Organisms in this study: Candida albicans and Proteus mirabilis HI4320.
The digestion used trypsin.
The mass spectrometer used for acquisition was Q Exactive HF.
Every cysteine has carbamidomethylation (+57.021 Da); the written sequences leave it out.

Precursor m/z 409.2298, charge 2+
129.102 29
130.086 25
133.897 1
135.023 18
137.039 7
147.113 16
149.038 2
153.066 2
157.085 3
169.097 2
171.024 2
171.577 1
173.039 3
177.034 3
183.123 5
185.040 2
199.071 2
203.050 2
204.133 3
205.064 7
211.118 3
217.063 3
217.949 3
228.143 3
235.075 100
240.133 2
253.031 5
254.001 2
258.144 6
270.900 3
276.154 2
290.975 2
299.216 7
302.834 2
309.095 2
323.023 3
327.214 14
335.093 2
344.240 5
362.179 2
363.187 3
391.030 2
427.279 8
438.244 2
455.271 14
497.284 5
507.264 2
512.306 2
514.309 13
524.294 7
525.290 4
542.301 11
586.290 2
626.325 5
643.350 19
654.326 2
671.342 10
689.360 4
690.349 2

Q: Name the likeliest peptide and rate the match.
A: RAVQSEK (99%)

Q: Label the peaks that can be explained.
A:
m/z 129.102: y1-H2O
m/z 130.086: y1-NH3
m/z 643.350: y6-H2O
m/z 147.113: y1
m/z 455.271: b4
m/z 327.214: b3
m/z 514.309: a5
m/z 542.301: b5
m/z 671.342: b6
m/z 427.279: a4
m/z 299.216: a3
m/z 524.294: b5-H2O
m/z 258.144: y2-H2O
m/z 228.143: b2
m/z 363.187: y3
m/z 211.118: b2-NH3
m/z 438.244: b4-NH3
m/z 276.154: y2
m/z 654.326: b6-NH3

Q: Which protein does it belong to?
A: Small ribosomal subunit protein bS20 (rpsT, B4F2T3, Proteus mirabilis), residues 10 to 16.